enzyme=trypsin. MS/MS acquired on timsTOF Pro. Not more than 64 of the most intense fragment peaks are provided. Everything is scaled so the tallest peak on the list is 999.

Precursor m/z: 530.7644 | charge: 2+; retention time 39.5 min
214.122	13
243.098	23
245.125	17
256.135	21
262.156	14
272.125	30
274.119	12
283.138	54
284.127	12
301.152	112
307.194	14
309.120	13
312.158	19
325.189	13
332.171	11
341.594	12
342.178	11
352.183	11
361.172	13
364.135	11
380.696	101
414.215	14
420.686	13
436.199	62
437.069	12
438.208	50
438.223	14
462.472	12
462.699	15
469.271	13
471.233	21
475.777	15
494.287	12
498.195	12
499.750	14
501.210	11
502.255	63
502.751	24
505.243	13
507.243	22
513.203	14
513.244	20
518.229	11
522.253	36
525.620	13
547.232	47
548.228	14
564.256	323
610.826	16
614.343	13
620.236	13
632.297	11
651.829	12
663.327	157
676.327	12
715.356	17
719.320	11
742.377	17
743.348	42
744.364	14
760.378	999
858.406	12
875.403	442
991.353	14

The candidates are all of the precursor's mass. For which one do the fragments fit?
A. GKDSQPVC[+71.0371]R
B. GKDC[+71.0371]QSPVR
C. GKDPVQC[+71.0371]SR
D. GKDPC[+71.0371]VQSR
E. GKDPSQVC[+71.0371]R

C, namely GKDPVQC[+71.0371]SR. How many b and y ions match? 6 for A, 6 for B, 11 for C, 9 for D and 8 for E.

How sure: 99%
What each peak is: y2-NH3 = 245.125, y2 = 262.156, y4-NH3++ = 274.119, b3-H2O = 283.138, b3-NH3 = 284.127, b3 = 301.152, internal DPV = 312.158, internal PVQ = 325.189, y5++ = 332.171, y6++ = 380.696, y3 = 436.199, y7++ = 438.208, y8++ = 502.255, precursor-NH3++ = 522.253, y4-NH3 = 547.232, y4 = 564.256, y5 = 663.327, y6-H2O = 742.377, y6-NH3 = 743.348, y6 = 760.378, y7 = 875.403